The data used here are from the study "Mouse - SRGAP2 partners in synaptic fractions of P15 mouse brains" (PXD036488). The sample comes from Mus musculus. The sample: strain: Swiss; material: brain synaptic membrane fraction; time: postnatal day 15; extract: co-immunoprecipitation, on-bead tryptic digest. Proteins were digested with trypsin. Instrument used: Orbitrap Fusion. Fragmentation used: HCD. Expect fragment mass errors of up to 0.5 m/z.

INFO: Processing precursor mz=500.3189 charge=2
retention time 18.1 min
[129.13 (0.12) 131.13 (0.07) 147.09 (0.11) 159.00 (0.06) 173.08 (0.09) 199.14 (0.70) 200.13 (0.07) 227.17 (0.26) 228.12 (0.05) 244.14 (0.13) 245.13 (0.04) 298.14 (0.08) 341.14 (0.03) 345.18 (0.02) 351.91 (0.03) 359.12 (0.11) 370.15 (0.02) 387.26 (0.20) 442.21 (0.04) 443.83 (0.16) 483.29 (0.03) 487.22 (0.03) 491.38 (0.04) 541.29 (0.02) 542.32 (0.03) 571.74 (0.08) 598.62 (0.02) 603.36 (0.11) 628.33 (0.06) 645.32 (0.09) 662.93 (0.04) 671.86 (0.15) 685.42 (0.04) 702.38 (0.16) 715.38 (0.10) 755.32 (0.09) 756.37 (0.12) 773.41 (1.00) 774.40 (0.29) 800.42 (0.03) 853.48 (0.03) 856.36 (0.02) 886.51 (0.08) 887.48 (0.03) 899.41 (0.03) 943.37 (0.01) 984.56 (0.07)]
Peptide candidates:
1. ILAVQRTAK: 99%
Calculated mass: 998.6237 Da
Mass error: -0.4 ppm
Bonds covered: 6 of 8
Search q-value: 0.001
From protein: Regulator of MON1-CCZ1 complex (Rmc1, Q8VC42)
Protein positions: 78-86
Taxon: Mus musculus
Precursor neutral mass: 998.623 Da
Residues whose order the peaks leave open: Q5-R6, T7-A8
Peaks accounted for: 129.13 y1-H2O, 147.09 y1, 199.14 a2, 227.17 b2, 298.14 b3, 341.14 b6^2, 351.91 y6^2, 387.26 y7^2, 443.83 y8^2, 491.38 prec-H2O^2, 603.36 y5, 685.42 y6-NH3, 702.38 y6, 755.32 y7-H2O, 756.37 y7-NH3, 773.41 y7, 774.40 y7 13C, 853.48 b8, 886.51 y8, 887.48 y8 13C